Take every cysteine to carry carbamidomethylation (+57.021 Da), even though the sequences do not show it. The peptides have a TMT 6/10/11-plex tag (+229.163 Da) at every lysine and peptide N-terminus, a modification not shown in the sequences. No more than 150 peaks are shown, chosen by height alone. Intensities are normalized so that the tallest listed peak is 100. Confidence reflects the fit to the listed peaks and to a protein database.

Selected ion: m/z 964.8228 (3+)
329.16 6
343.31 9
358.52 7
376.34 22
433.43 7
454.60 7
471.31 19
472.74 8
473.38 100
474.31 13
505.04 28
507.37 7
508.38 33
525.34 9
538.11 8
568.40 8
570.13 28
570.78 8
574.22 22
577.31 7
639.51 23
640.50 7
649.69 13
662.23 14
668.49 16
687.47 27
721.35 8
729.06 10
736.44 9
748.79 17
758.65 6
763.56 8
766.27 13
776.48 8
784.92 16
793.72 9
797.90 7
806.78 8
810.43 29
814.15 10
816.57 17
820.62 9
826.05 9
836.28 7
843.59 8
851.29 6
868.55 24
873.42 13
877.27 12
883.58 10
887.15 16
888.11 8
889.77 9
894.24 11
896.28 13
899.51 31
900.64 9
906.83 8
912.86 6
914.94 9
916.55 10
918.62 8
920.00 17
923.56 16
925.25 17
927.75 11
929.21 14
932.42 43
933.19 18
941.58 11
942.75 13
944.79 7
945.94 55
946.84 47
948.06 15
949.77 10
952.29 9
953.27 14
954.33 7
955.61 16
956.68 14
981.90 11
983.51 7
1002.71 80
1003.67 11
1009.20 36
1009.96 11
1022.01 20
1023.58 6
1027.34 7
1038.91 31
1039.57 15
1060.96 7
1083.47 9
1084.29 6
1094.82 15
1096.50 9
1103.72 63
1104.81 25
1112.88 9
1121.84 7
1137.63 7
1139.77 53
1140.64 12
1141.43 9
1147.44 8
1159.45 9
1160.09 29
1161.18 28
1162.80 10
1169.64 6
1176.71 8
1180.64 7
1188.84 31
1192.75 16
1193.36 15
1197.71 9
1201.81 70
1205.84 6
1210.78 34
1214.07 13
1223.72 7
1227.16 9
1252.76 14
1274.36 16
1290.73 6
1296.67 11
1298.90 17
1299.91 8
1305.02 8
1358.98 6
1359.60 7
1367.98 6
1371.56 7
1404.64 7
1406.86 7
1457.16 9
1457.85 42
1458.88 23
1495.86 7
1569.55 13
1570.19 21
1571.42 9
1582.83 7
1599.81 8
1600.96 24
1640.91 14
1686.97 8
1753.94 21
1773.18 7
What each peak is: 376.34: y1 | 473.38: y2 | 687.47: y4 | 816.57: y5 | 1002.71: y7 | 1139.77: y8 | 1252.76: y9 | 1495.86: y12 | 748.79: y12++ | 942.75: y16++ | 1193.36: y20++ | 508.38: b2 | 668.49: b3 | 1096.50: b7 | 1197.71: b8 | 1296.67: b9 | 1640.91: b13 | 1753.94: b14 | 1038.91: b17++ | 1103.72: b18++ | 1160.09: b19++ | 1210.78: b20++ | 1121.84: y8-H2O | 1094.82: b18-H2O++ | 1201.81: b20-H2O++ | 1169.64: a8 | 868.55: b14-H2O++ or a5 | 945.94: b15++ or y6 | 474.31: y2 isotope | 1003.67: y7 isotope | 1140.64: y8 isotope
Candidate: YDCPMISTVTGDAIHGEELTPK - 99%
Mods: only the fixed ones; Elemental formula: C120[13C]8H204N28[15N]2O41S2; Error: +0.5 ppm; Backbone bonds with an ion: 15 of 21; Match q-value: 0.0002; Organism: Paratrimastix pyriformis; Order taken from the database: Y1-D2, P4-I6, G11-A13, G16-E17

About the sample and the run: This sample is of Paratrimastix pyriformis origin. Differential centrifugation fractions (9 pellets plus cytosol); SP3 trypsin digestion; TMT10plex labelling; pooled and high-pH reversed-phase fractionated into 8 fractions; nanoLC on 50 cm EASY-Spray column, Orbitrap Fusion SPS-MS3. Recorded for this sample: material: cells; tmt channels: differential centrifugation subcellular fractions (LOPIT). The enzyme used for digestion was trypsin. MS instrument: Orbitrap Fusion | fragmentation: CID. Expect fragment mass errors of up to 0.5 m/z.